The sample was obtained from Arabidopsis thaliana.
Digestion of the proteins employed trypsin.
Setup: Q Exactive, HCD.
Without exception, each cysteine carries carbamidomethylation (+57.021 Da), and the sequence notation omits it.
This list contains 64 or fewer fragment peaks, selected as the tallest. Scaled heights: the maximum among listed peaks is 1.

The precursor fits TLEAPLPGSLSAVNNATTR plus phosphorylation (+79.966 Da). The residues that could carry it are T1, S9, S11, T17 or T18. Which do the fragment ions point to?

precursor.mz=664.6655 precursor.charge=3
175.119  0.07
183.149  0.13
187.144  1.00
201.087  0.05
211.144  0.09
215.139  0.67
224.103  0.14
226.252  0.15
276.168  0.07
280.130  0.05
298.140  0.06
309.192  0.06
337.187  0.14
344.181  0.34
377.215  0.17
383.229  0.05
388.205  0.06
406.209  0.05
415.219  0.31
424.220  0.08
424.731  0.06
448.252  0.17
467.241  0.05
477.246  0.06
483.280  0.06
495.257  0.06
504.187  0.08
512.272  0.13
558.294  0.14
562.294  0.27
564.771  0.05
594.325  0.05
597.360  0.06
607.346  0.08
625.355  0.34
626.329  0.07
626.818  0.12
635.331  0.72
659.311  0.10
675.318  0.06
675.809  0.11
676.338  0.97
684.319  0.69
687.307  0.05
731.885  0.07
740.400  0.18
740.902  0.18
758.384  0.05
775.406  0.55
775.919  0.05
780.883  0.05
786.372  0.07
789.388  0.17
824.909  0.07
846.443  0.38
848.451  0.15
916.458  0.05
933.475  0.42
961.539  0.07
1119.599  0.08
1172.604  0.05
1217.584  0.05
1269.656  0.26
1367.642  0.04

The modification is located at S9, i.e. TLEAPLPGS(+79.97)LSAVNNATTR. When tested against y9(2+) at 467.241 and y9 at 933.475, the placement at S9 holds and the placement at S11 does not. Looking at b2 at 215.139, b3 at 344.181 and y13(2+) at 684.319, the match is with S9, not with T1. A modification at S9 accounts for y6 at 676.338, y7 at 775.406 and y9 at 933.475, whereas one at T17 does not.

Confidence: very strong, 99%
Explained peaks: 175.119 is y1; 276.168 is y2; 377.215 is y3; 448.252 is y4; 562.294 is y5; 676.338 is y6; 775.406 is y7; 388.205 is y7(2+); 846.443 is y8; 933.475 is y9; 467.241 is y9(2+); 1367.642 is y13; 684.319 is y13(2+); 789.388 is y15(2+); 824.909 is y16(2+); 215.139 is b2; 344.181 is b3; 415.219 is b4; 512.272 is b5; 625.355 is b6; 1217.584 is b12; 659.311 is y6-17; 758.384 is y7-17; 558.294 is y11-98(2+); 1172.604 is y12-98; 1269.656 is y13-98; 635.331 is y13-98(2+); 675.318 is y13-18(2+); 675.809 is y13-17(2+); 740.400 is y15-98(2+); 775.919 is y16-98(2+); 607.346 is b6-18; 848.451 is b9-98; 961.539 is b10-98; 1119.599 is b12-98; 187.144 is a2; 597.360 is a6; 183.149 is internal PL-28; 201.087 is internal EA; 211.144 is internal PL; 280.130 is internal EAP-18; 298.140 is internal EAP; 740.902 is y15-98(2+) isotope